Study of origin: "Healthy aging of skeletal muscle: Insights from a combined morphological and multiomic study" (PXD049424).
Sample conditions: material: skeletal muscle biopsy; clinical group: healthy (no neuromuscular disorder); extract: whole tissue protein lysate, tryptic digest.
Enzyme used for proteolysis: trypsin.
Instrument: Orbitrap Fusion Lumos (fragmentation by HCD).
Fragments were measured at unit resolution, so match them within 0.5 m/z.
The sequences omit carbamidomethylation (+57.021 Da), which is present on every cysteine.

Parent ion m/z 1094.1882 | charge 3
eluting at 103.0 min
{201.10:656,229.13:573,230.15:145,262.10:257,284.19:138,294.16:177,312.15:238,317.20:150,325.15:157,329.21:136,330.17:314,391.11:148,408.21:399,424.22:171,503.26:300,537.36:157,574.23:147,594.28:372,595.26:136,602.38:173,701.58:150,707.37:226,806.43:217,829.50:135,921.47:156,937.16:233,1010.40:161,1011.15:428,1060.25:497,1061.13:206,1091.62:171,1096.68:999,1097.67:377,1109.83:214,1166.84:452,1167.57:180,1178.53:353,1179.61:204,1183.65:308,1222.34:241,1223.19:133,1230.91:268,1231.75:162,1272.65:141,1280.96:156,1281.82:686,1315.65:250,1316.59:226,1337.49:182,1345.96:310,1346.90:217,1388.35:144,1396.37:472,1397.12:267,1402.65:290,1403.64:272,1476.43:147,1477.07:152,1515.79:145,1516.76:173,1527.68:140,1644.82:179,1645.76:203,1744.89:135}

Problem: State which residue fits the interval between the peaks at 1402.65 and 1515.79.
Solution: gap=113.14; residue=leucine or isoleucine (L/I); residue mass=113.08

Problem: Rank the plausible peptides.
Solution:
1. DLTCTETQNVVFEVELSHSGIDVLWNFK, good, 90%

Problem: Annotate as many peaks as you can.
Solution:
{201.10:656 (a2),229.13:573 (b2),230.15:145 (?),262.10:257 (?),284.19:138 (?),294.16:177 (y2),312.15:238 (b3-H2O),317.20:150 (?),325.15:157 (?),329.21:136 (?),330.17:314 (b3),391.11:148 (y3-NH3),408.21:399 (y3),424.22:171 (?),503.26:300 (?),537.36:157 (?),574.23:147 (?),594.28:372 (y4),595.26:136 (y4 13C),602.38:173 (?),701.58:150 (?),707.37:226 (y5),806.43:217 (y6),829.50:135 (?),921.47:156 (y7),937.16:233 (y16++),1010.40:161 (y17++),1011.15:428 (?),1060.25:497 (y18++),1061.13:206 (?),1091.62:171 (y9),1096.68:999 (?),1097.67:377 (?),1109.83:214 (y19++),1166.84:452 (y20++),1167.57:180 (?),1178.53:353 (y10),1179.61:204 (y10 13C),1183.65:308 (?),1222.34:241 (?),1223.19:133 (?),1230.91:268 (y21++),1231.75:162 (?),1272.65:141 (y22-NH3++ or y22-H2O++),1280.96:156 (y22++),1281.82:686 (?),1315.65:250 (y11),1316.59:226 (y11 13C),1337.49:182 (?),1345.96:310 (y23++),1346.90:217 (?),1388.35:144 (?),1396.37:472 (y24++),1397.12:267 (?),1402.65:290 (y12),1403.64:272 (y12 13C),1476.43:147 (y25++),1477.07:152 (?),1515.79:145 (y13),1516.76:173 (?),1527.68:140 (?),1644.82:179 (y14),1645.76:203 (y14 13C),1744.89:135 (?)}

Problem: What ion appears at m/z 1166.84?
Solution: It is y20++ at m/z 1166.84: the last 20 residues (NVVFEVELSHSGIDVLWNFK), charge 2+.

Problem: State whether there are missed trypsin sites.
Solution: The peptide contains none.